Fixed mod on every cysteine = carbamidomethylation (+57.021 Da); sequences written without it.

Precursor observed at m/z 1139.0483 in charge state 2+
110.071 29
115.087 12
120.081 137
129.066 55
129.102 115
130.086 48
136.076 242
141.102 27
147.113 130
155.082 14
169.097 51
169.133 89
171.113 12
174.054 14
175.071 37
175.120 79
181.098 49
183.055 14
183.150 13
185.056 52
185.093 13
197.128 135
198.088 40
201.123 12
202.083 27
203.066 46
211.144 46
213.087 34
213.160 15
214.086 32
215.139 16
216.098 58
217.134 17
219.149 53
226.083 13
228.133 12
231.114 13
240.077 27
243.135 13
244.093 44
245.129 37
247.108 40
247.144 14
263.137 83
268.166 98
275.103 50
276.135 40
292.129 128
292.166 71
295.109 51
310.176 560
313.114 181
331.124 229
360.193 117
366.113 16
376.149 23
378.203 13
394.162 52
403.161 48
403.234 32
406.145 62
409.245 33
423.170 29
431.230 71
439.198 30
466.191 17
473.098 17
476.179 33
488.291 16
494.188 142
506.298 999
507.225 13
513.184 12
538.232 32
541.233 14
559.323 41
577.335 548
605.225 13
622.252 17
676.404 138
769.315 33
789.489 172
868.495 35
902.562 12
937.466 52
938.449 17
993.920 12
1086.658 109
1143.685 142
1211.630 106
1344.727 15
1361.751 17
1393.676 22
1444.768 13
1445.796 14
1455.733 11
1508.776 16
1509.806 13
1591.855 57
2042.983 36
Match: DSQYQFM(ox)W(diox)GPSILVAPVYK
Assignment confidence: probable
Chemical formula: C106H153N23O31S
Cleavages seen: 15 of 18
Measured neutral mass: 2276.082 Da
Residues whose order the peaks leave open: D1-S2, P10-I12
Fragment ions: 506.298 is y4, 310.176 is y2, 577.335 is y5, 136.076 is imm. Y, 331.124 is b3, 313.114 is b3-H2O, 789.489 is y7, 1143.685 is y11, 494.188 is b4, 676.404 is y6, 120.081 is imm. F, 197.128 is internal-PV, 147.113 is y1, 292.129 is internal-QY, 360.193 is internal-PVY, 129.102 is y1-H2O, 1086.658 is y10, 268.166 is internal-VAP, 169.133 is internal-PV-CO, 263.137 is internal-VY, 292.166 is y2-H2O, 431.230 is internal-APVY, 216.098 is internal-SQ, 1591.855 is y14-CH4SO, 185.056 is b2-H2O, 169.097 is internal-AP, 295.109 is internal-FM(ox), 130.086 is y1-NH3, 203.066 is b2, 276.135 is internal-QF, 198.088 is internal-SQ-H2O, 175.071 is a2, 409.245 is y3, 769.315 is b6, 476.179 is b4-H2O, 439.198 is internal-YQF, 423.170 is internal-QFM(ox), 141.102 is internal-AP-CO, 622.252 is b5, 466.191 is a4, 1361.751 is y12, 488.291 is y4-H2O, 1508.776 is y13, 366.113 is internal-M(ox)W(diox), 1344.727 is y12-NH3, 213.160 is internal-LV, 155.082 is internal-GP, 185.093 is internal-PS, 605.225 is b5-NH3, 201.123 is internal-SI, 513.184 is internal-FM(ox)W(diox), 171.113 is internal-VA

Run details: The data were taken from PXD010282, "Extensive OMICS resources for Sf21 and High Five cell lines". The study covers Spodoptera frugiperda and Trichoplusia ni. Recorded for this sample: strain: Sf21; material: cells; extract: tryptic peptides, high pH reversed-phase prefractionated; method: MaxQuant Andromeda peak list, HCD FTMS. Protein digestion was performed with trypsin. Where isotope peaks gave a fragment's charge, it was converted to its singly charged m/z.